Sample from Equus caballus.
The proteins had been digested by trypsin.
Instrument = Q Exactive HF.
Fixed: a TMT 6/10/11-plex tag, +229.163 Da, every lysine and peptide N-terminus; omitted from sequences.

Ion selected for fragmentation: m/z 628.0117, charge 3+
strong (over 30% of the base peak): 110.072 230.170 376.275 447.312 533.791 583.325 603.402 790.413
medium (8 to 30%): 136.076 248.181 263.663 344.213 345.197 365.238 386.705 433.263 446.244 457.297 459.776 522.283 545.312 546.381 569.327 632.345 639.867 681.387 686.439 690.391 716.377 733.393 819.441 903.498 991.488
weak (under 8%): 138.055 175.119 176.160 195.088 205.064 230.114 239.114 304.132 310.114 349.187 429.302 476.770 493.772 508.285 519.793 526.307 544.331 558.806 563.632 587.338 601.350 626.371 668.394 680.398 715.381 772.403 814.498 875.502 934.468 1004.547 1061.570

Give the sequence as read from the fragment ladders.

Precursor neutral mass is 1881.013 Da (m/z 628.0117, charge state 3+).

Start at 19.018 (water plus a proton) and follow the y series from the C-terminus:
y1 376.275: +357.257 = K(+229.16)
y2 447.312: +71.037 = A
y3 546.381: +99.069 = V
y4 603.402: +57.021 = G
The last y ion falls 1278.62 short of MH+, which corresponds to an open gap

b series, reading in from the N-terminus, initial value a proton (1.007):
b1 345.197: +344.190 = D with the terminal +229.16
b2 446.244: +101.047 = T
b3 545.312: +99.068 = V
b4 632.345: +87.033 = S
b5 733.393: +101.048 = T
b6 790.413: +57.020 = G
b7 903.498: +113.085 = L/I
b8 1004.547: +101.049 = T
b9 1061.570: +57.023 = G

b 1061.570 plus y 603.402 differs from the neutral mass plus two protons by 218.06 = a mass that would fit A + M(+15.99), or C + D, or M + S

From these steps alone: DTVSTGLTG[218.06]GVAK. L is written for L/I.

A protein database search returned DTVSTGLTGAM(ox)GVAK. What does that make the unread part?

218.06 = AM(ox) (calculated 218.073)
Calculated mass 1881.028 Da; observed 1881.013 Da.

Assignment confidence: near certain, 99%
Peak labels: internal TGA 230.11; whole tag 230.17; internal M(ox)GV 304.13; b1 345.20; y1 376.28; y2-H2O 429.30; b2 446.24; y2 447.31; b3 545.31; y3 546.38; y4 603.40; b4 632.35; y5-CH4SO 686.44; b5-H2O 715.38; b5 733.39; b6-H2O 772.40; b6 790.41; y7-CH4SO 814.50; a7 875.50; b7 903.50; b8 1004.55; b9 1061.57